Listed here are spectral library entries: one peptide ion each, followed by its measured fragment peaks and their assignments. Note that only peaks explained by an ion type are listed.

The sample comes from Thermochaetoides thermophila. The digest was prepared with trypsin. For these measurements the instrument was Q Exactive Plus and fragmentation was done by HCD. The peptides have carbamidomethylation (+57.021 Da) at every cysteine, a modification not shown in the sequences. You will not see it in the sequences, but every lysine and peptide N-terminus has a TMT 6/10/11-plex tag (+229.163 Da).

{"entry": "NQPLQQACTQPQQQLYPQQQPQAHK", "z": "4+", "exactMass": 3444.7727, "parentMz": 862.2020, "peakList": {"133.0430": [10, "imm(C(cam))"], "136.0755": [7, "imm(Y)"], "198.1239": [10, "internal QP-CO"], "212.1031": [4, "internal TQ-H2O"], "226.1186": [42, "internal QP"], "230.1140": [5, "internal TQ"], "230.1701": [15, "whole tag"], "232.0749": [5, "internal AC"], "257.1243": [20, "internal QQ"], "339.2024": [5, "internal QPL"], "344.2123": [9, "b1+"], "354.1768": [36, "internal QPQ"], "370.2083": [8, "internal LQQ"], "376.2755": [24, "y1+"], "390.1445": [4, "internal CTQ"], "405.2446": [12, "y5++"], "444.2772": [8, "a2+"], "460.7653": [5, "y6-NH3++"], "467.2625": [6, "internal QPLQ"], "472.2721": [62, "b2+"], "482.2360": [39, "internal QPQQ"], "513.3347": [28, "y2+"], "524.7916": [5, "y7-NH3++"], "569.3259": [5, "b3+"], "584.3723": [16, "y3+"], "595.3220": [16, "internal PQQQL"], "597.3284": [4, "y8++"], "637.3472": [7, "y9-NH3++"], "645.8600": [56, "y9++"], "654.4160": [7, "a4+"], "682.4098": [49, "b4+"], "712.4315": [6, "y4+"], "718.8810": [4, "y10-NH3++"], "727.3917": [23, "y10++"], "758.3850": [14, "internal PQQQLY"], "782.4731": [6, "a5+"], "783.9368": [5, "y11++"], "809.4838": [100, "y5+"], "810.4738": [79, "b5+"], "839.4558": [6, "y12-NH3++"], "910.5347": [6, "a6+"], "920.5219": [12, "b6-H2O+"], "937.5398": [11, "y6+"], "938.5284": [36, "b6+"], "1009.5638": [38, "b7+"], "1024.5491": [14, "y15++"], "1048.5791": [6, "y7-NH3+"], "1065.6018": [8, "y7+"], "1141.5959": [5, "a8+"], "1169.5957": [10, "b8+"], "1193.6605": [5, "y8+"], "1252.6333": [5, "b9-H2O+"], "1270.6378": [7, "b9+"], "1273.6814": [6, "y9-NH3+"], "1290.7122": [62, "y9+"], "1380.6851": [5, "b10-H2O+"], "1398.6978": [21, "b10+"], "1453.7734": [11, "y10+"]}}
Posterior probability: 99%

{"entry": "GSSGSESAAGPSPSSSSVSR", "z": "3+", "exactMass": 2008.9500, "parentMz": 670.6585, "peakList": {"102.0543": [3, "imm(E)"], "155.0813": [11, "internal GP"], "157.0972": [17, "internal PS-CO"], "159.0756": [4, "internal SA"], "167.0807": [6, "internal PS-H2O"], "175.1190": [7, "y1+"], "185.0921": [18, "internal PS"], "199.0714": [11, "internal SE-H2O"], "217.0813": [4, "internal SE"], "224.1022": [4, "internal GPS-H2O"], "230.1697": [5, "whole tag"], "242.1132": [11, "internal GPS"], "262.1500": [5, "y2+"], "313.1494": [2, "internal AGPS"], "361.2204": [2, "y3+"], "374.2226": [3, "b2+"], "403.7036": [36, "y8++"], "447.2198": [5, "y9++"], "448.2517": [5, "y4+"], "461.2550": [6, "b3+"], "495.7460": [5, "y10++"], "518.2771": [23, "b4+"], "524.2558": [2, "y11++"], "524.7622": [2, "y11++ M+1"], "535.2812": [9, "y5+"], "577.3151": [3, "a5+"], "587.2973": [11, "b5-H2O+"], "604.3026": [2, "y6-H2O+"], "605.3102": [27, "b5+"], "622.3170": [16, "y6+"], "691.3376": [3, "y7-H2O+"], "706.3575": [9, "a6+"], "709.3483": [30, "y7+"], "716.3472": [4, "b6-H2O+"], "734.3525": [40, "b6+"], "788.3895": [5, "y8-H2O+"], "789.3766": [5, "y8-NH3+"], "793.3894": [6, "a7+"], "803.3738": [44, "b7-H2O+"], "806.4010": [100, "y8+"], "821.3845": [36, "b7+"], "864.4263": [18, "a8+"], "874.4103": [9, "b8-H2O+"], "892.4224": [43, "b8+"], "893.4297": [48, "y9+"], "935.4651": [7, "a9+"], "963.4590": [38, "b9+"], "972.4756": [5, "y10-H2O+"], "973.4669": [4, "y10-NH3+"], "990.4860": [82, "y10+"], "1020.4805": [37, "b10+"], "1029.4962": [9, "y11-H2O+"], "1047.5078": [58, "y11+"], "1118.5453": [23, "y12+"], "1189.5902": [3, "y13+"], "1204.5641": [4, "b12+"]}}
Posterior probability: 99%

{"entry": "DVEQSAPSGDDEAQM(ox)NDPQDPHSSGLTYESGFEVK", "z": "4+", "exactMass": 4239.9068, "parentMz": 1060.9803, "peakList": {"101.0708": [8, "imm(Q)"], "110.0712": [6, "imm(H)"], "120.0805": [14, "imm(F)"], "136.0757": [21, "imm(Y)"], "141.1021": [8, "internal AP-CO"], "157.0967": [8, "internal PS-CO"], "169.0971": [13, "internal AP"], "185.0918": [7, "internal PS"], "226.1188": [9, "internal PQ"], "230.1703": [23, "whole tag"], "235.1190": [12, "internal PH"], "341.1459": [14, "internal DPQ"], "345.1973": [9, "b1+"], "357.1402": [10, "internal PSGD"], "376.2755": [68, "y1+"], "377.1109": [8, "internal M(ox)ND"], "444.2658": [13, "b2+"], "472.1660": [20, "internal PSGDD"], "475.3444": [38, "y2+"], "573.3088": [27, "b3+"], "579.2895": [9, "internal PHSSGL"], "586.3806": [7, "y3-H2O+"], "601.2100": [12, "internal PSGDDE"], "604.3889": [29, "y3+"], "701.3693": [27, "b4+"], "751.4558": [16, "y4+"], "760.4064": [8, "a5+"], "770.3867": [16, "b5-H2O+"], "788.4003": [51, "b5+"], "808.4752": [31, "y5+"], "831.4387": [11, "a6+"], "841.4279": [36, "b6-H2O+"], "859.4375": [100, "b6+"], "895.5123": [35, "y6+"], "924.9700": [6, "y15-H2O++"], "925.4704": [13, "y15-NH3++"], "933.9777": [38, "y15++"], "1006.5407": [9, "y7-H2O+"], "1024.5577": [14, "y7+"], "1025.5525": [15, "y7+ M+1"], "1043.5171": [9, "b8+"], "1104.0453": [18, "y18++"], "1187.6154": [14, "y8+"], "1288.6660": [8, "y9+"], "1289.6656": [11, "y9+ M+1"], "1312.5897": [6, "b11-H2O+"], "1330.6122": [8, "b11+"], "1458.7620": [6, "y11+"], "1459.6483": [9, "b12+"], "1530.6808": [10, "b13+"]}}
Posterior probability: 99%

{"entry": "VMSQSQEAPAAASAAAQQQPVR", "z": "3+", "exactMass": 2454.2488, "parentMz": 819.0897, "peakList": {"141.1023": [17, "internal AP-CO"], "169.0972": [33, "internal AP"], "175.1190": [37, "y1+"], "198.0871": [8, "internal SQ-H2O"], "212.1029": [14, "internal AAS-H2O"], "216.0981": [12, "internal SQ"], "226.1184": [6, "internal QP"], "230.1133": [8, "internal AAS"], "230.1702": [28, "whole tag"], "240.0980": [9, "internal QE-H2O"], "240.1344": [41, "internal APA"], "257.1245": [5, "internal QQ"], "258.1083": [9, "internal QE"], "311.1713": [15, "internal APAA"], "329.2390": [11, "b1+"], "345.1408": [7, "internal SQE"], "354.2143": [7, "y3-NH3+"], "371.2401": [29, "y3+"], "398.2023": [7, "internal PAAAS"], "460.2803": [18, "b2+"], "499.2999": [14, "y4+"], "547.3120": [15, "b3+"], "627.3586": [15, "y5+"], "675.3708": [41, "b4+"], "738.3950": [6, "y6-NH3+"], "744.3947": [11, "b5-H2O+"], "755.4172": [27, "y6+"], "762.4051": [24, "b5+"], "826.4547": [41, "y7+"], "890.4615": [23, "b6+"], "897.4924": [54, "y8+"], "968.5306": [26, "y9+"], "991.5131": [10, "a7+"], "1019.5053": [63, "b7+"], "1055.5618": [50, "y10+"], "1062.5502": [8, "a8+"], "1090.5413": [100, "b8+"], "1126.5968": [31, "y11+"], "1197.6356": [18, "y12+"], "1258.6307": [5, "b10+"], "1268.6732": [9, "y13+"], "1365.7261": [41, "y14+"]}}
Posterior probability: 99%